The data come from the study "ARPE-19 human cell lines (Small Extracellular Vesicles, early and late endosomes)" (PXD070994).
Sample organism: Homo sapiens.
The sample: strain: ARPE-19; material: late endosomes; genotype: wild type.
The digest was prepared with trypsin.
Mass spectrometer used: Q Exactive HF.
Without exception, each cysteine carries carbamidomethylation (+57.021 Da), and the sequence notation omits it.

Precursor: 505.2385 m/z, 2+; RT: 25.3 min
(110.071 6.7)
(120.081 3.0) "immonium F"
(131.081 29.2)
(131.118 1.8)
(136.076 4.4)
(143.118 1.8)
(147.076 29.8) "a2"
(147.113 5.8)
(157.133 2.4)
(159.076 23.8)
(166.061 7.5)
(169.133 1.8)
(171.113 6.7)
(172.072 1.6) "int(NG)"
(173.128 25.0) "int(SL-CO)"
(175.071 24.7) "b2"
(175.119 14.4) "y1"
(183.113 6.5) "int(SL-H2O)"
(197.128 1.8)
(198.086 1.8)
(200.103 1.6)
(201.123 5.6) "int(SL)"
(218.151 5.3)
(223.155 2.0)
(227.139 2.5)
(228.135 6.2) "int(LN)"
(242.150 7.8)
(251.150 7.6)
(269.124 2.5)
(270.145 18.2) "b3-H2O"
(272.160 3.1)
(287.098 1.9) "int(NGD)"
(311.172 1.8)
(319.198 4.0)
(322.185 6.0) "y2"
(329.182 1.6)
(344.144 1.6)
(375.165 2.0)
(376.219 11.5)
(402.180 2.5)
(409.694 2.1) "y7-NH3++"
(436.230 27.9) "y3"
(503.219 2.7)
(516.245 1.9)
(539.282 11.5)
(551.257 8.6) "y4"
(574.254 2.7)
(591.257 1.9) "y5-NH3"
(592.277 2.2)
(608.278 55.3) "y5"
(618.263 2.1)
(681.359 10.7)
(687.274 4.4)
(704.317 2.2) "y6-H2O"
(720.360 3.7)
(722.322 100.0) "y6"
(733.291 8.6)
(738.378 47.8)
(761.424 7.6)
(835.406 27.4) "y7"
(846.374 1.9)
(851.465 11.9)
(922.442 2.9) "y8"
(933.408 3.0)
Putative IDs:
1. SSLNGDNFR (99%)
Modified residues: none
Formula: C41H64N14O16
Backbone bonds with an ion: 8 of 8
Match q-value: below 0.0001
Species: Homo sapiens
Neutral mass: 1008.462 Da